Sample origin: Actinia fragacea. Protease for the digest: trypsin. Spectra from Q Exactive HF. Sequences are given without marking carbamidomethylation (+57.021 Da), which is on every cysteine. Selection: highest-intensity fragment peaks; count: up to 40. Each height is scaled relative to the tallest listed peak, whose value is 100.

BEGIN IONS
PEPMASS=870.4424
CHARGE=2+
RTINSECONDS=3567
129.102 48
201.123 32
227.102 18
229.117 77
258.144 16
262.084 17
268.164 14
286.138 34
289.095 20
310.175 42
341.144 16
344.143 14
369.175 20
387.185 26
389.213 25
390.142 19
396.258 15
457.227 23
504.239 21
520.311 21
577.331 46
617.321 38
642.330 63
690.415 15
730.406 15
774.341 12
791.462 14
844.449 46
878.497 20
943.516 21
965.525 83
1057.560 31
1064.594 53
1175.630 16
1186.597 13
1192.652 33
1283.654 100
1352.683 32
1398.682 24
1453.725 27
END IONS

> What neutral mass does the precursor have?
1738.870 Da [(m/z − 1.00728) × 2].

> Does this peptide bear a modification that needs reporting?
No modifications to list.

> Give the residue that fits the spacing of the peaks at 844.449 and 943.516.
The match is valine (V): gap 99.067, residue mass 99.068.

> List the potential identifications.
IDIDPENVNILDGNAK
Reliability: 0.99

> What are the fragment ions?
y1-H2O 129.102
a2 201.123
internal PE 227.102
b2 229.117
internal LDG 286.138
internal PEN 341.144
internal DID 344.143
y4 389.213
b4 457.227
y5 504.239
y6 617.321
y12++ 642.330
y7 730.406
y8 844.449
y9 943.516
y10 1057.560
y11 1186.597
y12 1283.654
y13 1398.682

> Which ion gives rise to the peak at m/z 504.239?
Ion: y5. m/z: 504.239. Corresponds to the last 5 residues (DGNAK), charge 1+.

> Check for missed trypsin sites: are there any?
Missed cleavages: none.

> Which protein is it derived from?
Glucosamine-6-phosphate isomerase (LOC116307094, A0A6P8J7L0, Actinia tenebrosa), residues 97 to 112.

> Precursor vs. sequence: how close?
The theoretical m/z is 870.4441, which gives an error of -2.0 ppm.